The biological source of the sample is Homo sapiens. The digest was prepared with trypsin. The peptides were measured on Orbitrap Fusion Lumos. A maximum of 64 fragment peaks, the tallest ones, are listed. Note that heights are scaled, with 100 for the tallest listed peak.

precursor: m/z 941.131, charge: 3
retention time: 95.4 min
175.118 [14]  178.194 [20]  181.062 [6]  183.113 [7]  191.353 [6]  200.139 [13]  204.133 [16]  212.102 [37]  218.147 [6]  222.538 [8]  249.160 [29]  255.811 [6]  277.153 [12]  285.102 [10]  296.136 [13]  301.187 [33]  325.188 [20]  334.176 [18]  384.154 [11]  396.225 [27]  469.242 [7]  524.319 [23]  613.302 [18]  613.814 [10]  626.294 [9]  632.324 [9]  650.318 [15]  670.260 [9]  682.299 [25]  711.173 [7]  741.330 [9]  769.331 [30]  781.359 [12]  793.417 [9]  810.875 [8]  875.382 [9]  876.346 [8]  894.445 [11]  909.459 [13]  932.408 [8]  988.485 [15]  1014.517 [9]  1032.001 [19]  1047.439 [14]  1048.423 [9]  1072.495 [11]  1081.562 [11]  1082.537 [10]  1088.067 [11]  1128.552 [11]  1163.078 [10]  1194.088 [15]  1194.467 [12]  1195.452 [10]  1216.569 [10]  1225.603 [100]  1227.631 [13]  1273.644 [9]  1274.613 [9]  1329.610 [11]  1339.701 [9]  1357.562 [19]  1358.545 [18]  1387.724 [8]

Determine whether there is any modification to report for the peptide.
Yes. Modification(s): carbamidomethylation on C11.

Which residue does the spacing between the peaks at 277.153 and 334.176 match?
The peaks are 57.023 apart, matching glycine (G) with residue mass 57.021.

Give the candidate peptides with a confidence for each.
LYGYYVSIINC(+57.02)HLPPHISNNYQR - 99%

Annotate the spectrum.
175.12 is y1 +R | 781.36 is y6 | 894.45 is y7 +I | 1128.55 is y9 +PH | 1225.60 is y10 +P | 613.30 is y10++ | 988.49 is y16++ | 1032.00 is y17++ +S | 1163.08 is y19++ +YV | 277.15 is b2 +LY | 334.18 is b3 +G | 1329.61 is b11-NH3 | 249.16 is a2 | 384.15 is internal YGY

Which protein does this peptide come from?
Inositol polyphosphate 5-phosphatase K (INPP5K, Q9BT40), residues 138 to 160.

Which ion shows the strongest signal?
It is y10 at m/z 1225.603: the last 10 residues (PPHISNNYQR), charge 1+.